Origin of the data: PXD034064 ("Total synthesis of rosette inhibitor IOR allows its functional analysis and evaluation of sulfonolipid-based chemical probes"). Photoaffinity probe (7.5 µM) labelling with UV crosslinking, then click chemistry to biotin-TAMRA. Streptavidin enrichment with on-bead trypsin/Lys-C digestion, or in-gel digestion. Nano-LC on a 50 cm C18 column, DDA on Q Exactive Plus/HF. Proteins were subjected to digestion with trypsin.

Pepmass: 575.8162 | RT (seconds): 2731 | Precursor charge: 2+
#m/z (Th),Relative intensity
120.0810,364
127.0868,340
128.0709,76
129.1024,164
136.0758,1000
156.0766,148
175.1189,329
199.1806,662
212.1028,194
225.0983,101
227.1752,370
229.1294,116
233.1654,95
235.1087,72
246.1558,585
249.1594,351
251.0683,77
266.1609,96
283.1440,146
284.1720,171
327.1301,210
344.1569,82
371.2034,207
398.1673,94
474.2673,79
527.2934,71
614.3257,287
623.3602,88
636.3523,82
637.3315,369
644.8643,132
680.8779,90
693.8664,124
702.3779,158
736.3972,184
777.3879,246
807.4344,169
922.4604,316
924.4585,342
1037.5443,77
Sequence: ILFYSGVSHK
Conf.: almost certain
Modifications: none | Formula: C55H83N13O14 | Monoisotopic mass: 1149.6182 Da | Error: -0.3 ppm | Backbone bonds with an ion: 7 of 9
Annotation:
mz,ion
120.0810,immonium F
129.1024,y1-H2O
136.0758,immonium Y
199.1806,a2
225.0983,int(SH)
227.1752,b2
266.1609,y2-H2O
284.1720,y2
371.2034,y3
527.2934,y5
614.3257,y6
777.3879,y7
924.4585,y8
1037.5443,y9